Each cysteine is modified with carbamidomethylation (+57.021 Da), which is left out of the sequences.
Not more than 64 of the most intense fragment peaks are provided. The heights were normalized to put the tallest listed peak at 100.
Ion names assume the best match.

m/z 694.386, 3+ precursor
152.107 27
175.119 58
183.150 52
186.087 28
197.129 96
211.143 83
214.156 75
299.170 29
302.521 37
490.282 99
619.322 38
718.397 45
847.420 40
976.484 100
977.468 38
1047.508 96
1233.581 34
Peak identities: 175.119 is y1 +R, 490.282 is y4 +LAM, 619.322 is y5 +E, 718.397 is y6 +V, 847.420 is y7 +E, 976.484 is y8 +E, 1047.508 is y9 +A, 299.170 is b3 +QIG, 214.156 is a2, 183.150 is internal PL-CO, 186.087 is internal NA, 197.129 is internal VP, 211.143 is internal PL
First choice: QIGKVPLLNAAEEVELAMR
Match confidence: 90%
Alternative assignments: none
PTMs: none | Monoisotopic mass: 2080.1351 Da | Intensity explained: 86% | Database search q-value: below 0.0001

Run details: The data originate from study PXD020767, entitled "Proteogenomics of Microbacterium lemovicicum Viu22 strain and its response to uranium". Organism(s): Microbacterium sp. LEw-1055. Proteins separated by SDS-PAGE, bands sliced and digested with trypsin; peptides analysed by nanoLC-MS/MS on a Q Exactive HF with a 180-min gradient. Sample details: strain: Viu22. The proteins had been digested by trypsin. Source instrument: Q Exactive HF.